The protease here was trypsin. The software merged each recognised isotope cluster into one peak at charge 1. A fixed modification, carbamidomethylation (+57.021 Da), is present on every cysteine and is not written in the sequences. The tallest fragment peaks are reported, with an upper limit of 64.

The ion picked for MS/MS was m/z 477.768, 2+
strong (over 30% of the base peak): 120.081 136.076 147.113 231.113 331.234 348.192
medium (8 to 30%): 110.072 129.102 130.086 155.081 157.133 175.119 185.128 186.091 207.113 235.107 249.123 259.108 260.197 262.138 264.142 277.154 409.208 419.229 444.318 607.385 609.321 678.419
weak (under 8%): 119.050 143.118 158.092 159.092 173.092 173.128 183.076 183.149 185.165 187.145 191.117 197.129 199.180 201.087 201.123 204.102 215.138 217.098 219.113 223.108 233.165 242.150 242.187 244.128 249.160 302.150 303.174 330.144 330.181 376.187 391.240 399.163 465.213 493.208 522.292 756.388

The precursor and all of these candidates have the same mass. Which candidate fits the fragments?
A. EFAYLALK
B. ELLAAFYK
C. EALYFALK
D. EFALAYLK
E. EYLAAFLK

A, i.e. EFAYLALK. For the b and y ions, the match counts are 6 for A, 1 for B, 4 for C, 4 for D and 2 for E.

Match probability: 99%
Fragment annotation:
ion	m/z
y1 +K	147.113
y2 +L	260.197
y3 +A	331.234
y4 +L	444.318
y5 +Y	607.385
y6 +A	678.419
y1-H2O	129.102
y1-NH3	130.086
y2-H2O	242.187
b2-H2O	259.108
b3-H2O	330.144
b4-H2O	493.208
a2	249.123
internal LA-CO	157.133
internal LA	185.128
internal FA-CO	191.117
internal AY-CO	207.113
internal FA	219.113
internal AY	235.107
internal YL-CO	249.160
internal YL	277.154
internal AYL	348.192
internal AYLA	419.229
F immonium	120.081
Y immonium	136.076